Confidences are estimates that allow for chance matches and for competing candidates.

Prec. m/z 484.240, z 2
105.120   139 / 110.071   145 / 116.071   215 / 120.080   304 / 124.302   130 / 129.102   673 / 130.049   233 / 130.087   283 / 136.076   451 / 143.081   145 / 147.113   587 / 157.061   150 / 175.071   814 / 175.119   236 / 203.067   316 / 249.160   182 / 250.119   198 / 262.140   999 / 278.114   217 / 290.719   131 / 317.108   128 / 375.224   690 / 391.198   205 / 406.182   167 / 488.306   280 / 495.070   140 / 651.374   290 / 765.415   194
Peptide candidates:
* DSNYLIDK, secure
PTMs: none; Monoisotopic mass: 966.4658 Da; Bond coverage: 6 of 7; Neutral mass: 966.465 Da; Residues the ladder does not order: D1-S2
Fragment assignments:
| m/z | ion |
|---|---|
| 129.102 | y1-H2O |
| 130.087 | y1-NH3 |
| 136.076 | immonium Y |
| 147.113 | y1 |
| 175.071 | a2 |
| 203.067 | b2 |
| 250.119 | int. NY-CO |
| 262.140 | y2 |
| 278.114 | int. NY |
| 317.108 | b3 |
| 375.224 | y3 |
| 391.198 | int. NYL |
| 488.306 | y4 |
| 651.374 | y5 |
| 765.415 | y6 |

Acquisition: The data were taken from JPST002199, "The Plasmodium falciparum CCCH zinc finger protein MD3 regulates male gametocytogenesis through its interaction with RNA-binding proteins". Conditions of this sample: organism: Plasmodium falciparum. Cleaved with trypsin. For these spectra the fragmentation method was HCD.